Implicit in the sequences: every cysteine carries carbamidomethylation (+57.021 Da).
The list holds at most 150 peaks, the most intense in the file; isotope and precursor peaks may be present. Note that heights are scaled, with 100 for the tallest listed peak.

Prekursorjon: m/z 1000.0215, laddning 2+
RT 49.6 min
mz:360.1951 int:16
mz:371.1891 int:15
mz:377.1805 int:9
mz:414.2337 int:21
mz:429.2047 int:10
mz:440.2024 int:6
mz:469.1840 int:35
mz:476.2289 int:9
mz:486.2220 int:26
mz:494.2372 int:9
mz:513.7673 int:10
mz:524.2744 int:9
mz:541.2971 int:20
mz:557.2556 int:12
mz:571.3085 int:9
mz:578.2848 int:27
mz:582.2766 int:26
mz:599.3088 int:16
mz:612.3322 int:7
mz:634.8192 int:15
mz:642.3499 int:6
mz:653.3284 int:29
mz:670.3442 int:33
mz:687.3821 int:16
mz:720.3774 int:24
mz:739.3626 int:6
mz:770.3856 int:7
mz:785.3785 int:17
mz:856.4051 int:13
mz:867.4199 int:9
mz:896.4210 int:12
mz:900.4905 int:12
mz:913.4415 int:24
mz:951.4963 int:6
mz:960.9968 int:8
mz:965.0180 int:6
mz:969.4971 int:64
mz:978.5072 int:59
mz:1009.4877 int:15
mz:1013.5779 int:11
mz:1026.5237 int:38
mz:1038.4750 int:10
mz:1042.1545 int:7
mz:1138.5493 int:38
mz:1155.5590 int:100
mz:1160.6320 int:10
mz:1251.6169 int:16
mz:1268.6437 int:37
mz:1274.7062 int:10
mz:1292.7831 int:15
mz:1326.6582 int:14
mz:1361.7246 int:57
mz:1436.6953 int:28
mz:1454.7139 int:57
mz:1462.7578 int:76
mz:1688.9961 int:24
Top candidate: QLEDIAS[+27.9949]QLELGEIQLAT (confidence 0.90)
Modified residues: formylation on S7 | Matched intensity: 38% | Cleavages seen: 9 of 17 | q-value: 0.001 | Source protein: ATP synthase subunit delta, chloroplastic (ATPD, Q9SSS9) | Location: 217-234 | Organism: Arabidopsis thaliana | Stretches of unproven order: Q1-D4, G12-E13, I14-T18
Labelled peaks: 414.2337 is y4-H2O; 486.2220 is b4; 571.3085 is a5; 582.2766 is b5-NH3; 599.3088 is b5; 642.3499 is a6; 670.3442 is b6; 785.3785 is b7; 913.4415 is b8; 1009.4877 is b9-NH3; 1026.5237 is b9; 1155.5590 is b10; 1251.6169 is b11-NH3; 1268.6437 is b11; 1436.6953 is b13-H2O; 1454.7139 is b13

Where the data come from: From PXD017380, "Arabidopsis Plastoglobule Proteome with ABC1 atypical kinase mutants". Material from Arabidopsis thaliana was analysed. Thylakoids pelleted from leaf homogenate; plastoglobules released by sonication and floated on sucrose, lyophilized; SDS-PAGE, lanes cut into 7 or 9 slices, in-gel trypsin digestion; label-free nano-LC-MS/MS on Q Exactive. Experimental condition: strain: Col-0; time: 2.5 weeks growth; medium: soil, 16 hour photoperiod. Proteins were digested with trypsin. Instrument | Q Exactive.